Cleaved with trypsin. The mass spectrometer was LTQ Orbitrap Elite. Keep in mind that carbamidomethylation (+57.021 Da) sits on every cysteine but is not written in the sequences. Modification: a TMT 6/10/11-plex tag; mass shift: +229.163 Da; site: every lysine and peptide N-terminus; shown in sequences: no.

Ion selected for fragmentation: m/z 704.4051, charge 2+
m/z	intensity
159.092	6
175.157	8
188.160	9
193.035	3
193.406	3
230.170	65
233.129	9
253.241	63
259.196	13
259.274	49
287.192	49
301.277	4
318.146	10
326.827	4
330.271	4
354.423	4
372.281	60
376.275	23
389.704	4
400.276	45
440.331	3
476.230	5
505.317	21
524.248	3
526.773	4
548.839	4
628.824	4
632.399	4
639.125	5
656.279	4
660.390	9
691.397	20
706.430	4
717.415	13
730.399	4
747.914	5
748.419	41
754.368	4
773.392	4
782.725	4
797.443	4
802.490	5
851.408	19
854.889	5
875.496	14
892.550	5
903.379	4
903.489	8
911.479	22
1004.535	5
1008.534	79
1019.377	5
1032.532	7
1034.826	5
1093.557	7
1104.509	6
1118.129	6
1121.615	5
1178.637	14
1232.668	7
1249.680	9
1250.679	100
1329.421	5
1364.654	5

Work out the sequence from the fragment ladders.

The neutral mass is 1406.796 Da for the 2+ precursor at m/z 704.4051.

y series read C-terminus first; origin at water plus a proton (19.018):
y1 376.275: +357.257 = K(+229.16)
y2 505.317: +129.042 = E
y3 691.397: +186.080 = W
y4 748.419: +57.022 = G
y5 911.479: +163.060 = Y
y6 1008.534: +97.055 = P
y7 1121.615: +113.081 = L/I
Between the last y ion and the whole peptide (MH+): 286.19 = G with the terminal +229.16

In the b series, reading runs from the N-terminus and begins at a proton (1.007):
b1 287.192: +286.185 = G with the terminal +229.16
b2 400.276: +113.084 = L/I
b4 660.390: +260.114 = a gap consistent with L/I + M(+15.99), or P + Y
b5 717.415: +57.025 = G
b6 903.489: +186.074 = W
b7 1032.532: +129.043 = E
From the end of the b ladder to the whole peptide (MH+, less water): 357.26 = K(+229.16)

So the match is GLPYGWEK, and its mass works out to 1406.796 Da. The mass differences alone cannot distinguish L from I.

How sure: almost certain, 99%
Identified fragments: 159.092 -> imm W | 230.170 -> cleaved tag | 259.196 -> a1 | 287.192 -> b1 | 318.146 -> int. PYG | 372.281 -> a2 | 376.275 -> y1 | 400.276 -> b2 | 505.317 -> y2 | 632.399 -> a4 | 660.390 -> b4 | 691.397 -> y3 | 717.415 -> b5 | 730.399 -> y4-H2O | 748.419 -> y4 | 875.496 -> a6 | 903.489 -> b6 | 911.479 -> y5 | 1004.535 -> a7 | 1008.534 -> y6 | 1032.532 -> b7 | 1121.615 -> y7